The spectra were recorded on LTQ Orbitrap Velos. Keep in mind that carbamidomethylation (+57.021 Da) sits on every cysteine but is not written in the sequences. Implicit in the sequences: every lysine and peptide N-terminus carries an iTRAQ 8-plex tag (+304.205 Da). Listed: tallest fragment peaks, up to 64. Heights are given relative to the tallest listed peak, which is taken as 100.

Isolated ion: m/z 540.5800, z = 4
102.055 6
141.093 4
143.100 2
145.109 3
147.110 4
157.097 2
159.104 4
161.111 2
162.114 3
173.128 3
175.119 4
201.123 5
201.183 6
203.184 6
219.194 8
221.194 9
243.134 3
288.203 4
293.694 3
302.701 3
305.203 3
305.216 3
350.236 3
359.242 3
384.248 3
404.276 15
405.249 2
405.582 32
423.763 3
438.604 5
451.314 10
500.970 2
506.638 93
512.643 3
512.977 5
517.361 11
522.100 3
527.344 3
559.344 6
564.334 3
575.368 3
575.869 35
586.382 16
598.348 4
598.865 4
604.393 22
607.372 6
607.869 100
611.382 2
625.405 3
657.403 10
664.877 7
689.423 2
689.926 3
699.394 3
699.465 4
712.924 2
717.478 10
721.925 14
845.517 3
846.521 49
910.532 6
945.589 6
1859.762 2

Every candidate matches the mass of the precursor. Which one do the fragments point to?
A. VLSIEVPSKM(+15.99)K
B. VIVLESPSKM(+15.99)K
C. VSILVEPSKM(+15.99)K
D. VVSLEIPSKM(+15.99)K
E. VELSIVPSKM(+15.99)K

It's A: VLSIEVPSKM(+15.99)K.

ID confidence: 99%
Fragment assignments: 451.314 [y1], 598.348 [y2], 559.344 [y4^2], 607.869 [y5^2], 405.582 [y5^3], 657.403 [y6^2], 438.604 [y6^3], 721.925 [y7^2], 404.276 [b1], 517.361 [b2], 604.393 [b3], 717.478 [b4], 846.521 [b5], 945.589 [b6], 527.344 [y4-64^2], 575.869 [y5-64^2], 598.865 [y5-18^2], 625.405 [y6-64^2], 689.926 [y7-64^2], 712.924 [y7-18^2], 586.382 [b3-18], 699.465 [b4-18], 173.128 [LS-28 internal], 201.123 [LS internal], 243.134 [IE internal], 102.055 [Imm-E], 305.216 [tag ion]